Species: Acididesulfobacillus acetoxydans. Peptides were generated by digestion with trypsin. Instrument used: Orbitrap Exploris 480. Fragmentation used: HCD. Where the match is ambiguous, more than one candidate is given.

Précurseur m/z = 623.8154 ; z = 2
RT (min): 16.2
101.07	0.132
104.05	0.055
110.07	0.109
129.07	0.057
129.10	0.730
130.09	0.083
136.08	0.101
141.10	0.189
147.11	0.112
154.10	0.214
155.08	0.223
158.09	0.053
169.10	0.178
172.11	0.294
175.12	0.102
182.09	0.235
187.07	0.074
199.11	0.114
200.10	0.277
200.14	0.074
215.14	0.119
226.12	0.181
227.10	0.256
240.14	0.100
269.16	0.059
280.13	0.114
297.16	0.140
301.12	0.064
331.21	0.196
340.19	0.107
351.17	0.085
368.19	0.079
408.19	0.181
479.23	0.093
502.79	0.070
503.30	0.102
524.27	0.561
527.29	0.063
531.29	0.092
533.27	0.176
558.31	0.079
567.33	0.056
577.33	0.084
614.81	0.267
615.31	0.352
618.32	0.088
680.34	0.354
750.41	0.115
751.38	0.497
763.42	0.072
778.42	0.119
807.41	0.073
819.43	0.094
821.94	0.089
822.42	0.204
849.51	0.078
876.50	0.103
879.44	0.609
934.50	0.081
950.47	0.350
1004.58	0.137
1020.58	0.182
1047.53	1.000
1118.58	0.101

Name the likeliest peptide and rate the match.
{"QAPAGAAFSDVGR": "99%"}

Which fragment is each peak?
a(1) 101.07, internal AG 129.07, internal AP-28 141.10, y(1)-17 158.09, internal AP 169.10, a(2) 172.11, y(1) 175.12, b(2)-18 182.09, b(2) 200.10, internal PAG 226.12, internal APA 240.14, a(3) 269.16, b(3)-17 280.13, b(3) 297.16, y(3) 331.21, b(4)-17 351.17, b(4) 368.19, b(5)-17 408.19, b(6)-17 479.23, y(11)^2 524.27, y(5) 533.27, parent-18^2 614.81, parent-17^2 615.31, y(6) 680.34, y(7) 751.38, y(8) 822.42, y(9) 879.44, y(10) 950.47, y(11) 1047.53

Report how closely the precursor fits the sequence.
Expected m/z 623.8124; deviation +4.8 ppm.